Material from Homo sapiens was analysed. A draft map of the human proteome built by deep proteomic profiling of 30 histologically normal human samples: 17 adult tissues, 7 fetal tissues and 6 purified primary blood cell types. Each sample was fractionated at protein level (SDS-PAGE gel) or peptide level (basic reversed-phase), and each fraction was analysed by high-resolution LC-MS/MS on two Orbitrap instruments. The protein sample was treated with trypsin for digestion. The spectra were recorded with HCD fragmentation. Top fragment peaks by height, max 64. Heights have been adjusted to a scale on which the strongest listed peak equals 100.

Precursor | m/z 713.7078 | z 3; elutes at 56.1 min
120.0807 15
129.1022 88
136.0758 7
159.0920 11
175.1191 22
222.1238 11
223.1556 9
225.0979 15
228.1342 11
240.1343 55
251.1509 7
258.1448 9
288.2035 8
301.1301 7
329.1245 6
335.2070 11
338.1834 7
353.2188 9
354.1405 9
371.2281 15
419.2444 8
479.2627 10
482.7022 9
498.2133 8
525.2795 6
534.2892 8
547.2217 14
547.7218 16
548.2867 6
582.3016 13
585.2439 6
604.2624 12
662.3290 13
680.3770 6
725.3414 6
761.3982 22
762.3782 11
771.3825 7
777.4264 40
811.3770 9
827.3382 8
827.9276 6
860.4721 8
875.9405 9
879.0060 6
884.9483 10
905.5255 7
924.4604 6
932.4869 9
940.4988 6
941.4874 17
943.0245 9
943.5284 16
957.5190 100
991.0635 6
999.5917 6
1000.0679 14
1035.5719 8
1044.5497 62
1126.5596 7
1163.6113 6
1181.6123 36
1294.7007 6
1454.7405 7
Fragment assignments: 175.1191 -> y1 | 419.2444 -> y3 | 548.2867 -> y4 | 662.3290 -> y5 | 761.3982 -> y6 | 860.4721 -> y7 | 957.5190 -> y8 | 479.2627 -> y8^2 | 1044.5497 -> y9 | 1181.6123 -> y10 | 1294.7007 -> y11 | 771.3825 -> y13^2 | 827.9276 -> y14^2 | 884.9483 -> y15^2 | 941.4874 -> y16^2 | 258.1448 -> b2 | 371.2281 -> b3 | 582.3016 -> y10-18^2 | 762.3782 -> y13-18^2 | 875.9405 -> y15-18^2 | 932.4869 -> y16-18^2 | 240.1343 -> b2-18 | 353.2188 -> b3-18 | 940.4988 -> b8-18 | 223.1556 -> int(IH-28) | 225.0979 -> int(HS) | 228.1342 -> int(LN) | 251.1509 -> int(IH) | 338.1834 -> int(IHS) | 498.2133 -> int(SC(cam)IH)
Ranking:
1. EKLNLSC(cam)IHSPVVNELMR (0.99)
Modified residues: carbamidomethylation on C7 | Molecular formula: C91H155N27O28S2 | Theoretical neutral mass: 2138.0976 Da | From protein: Nucleolar protein 58 (NOP58, Q9Y2X3)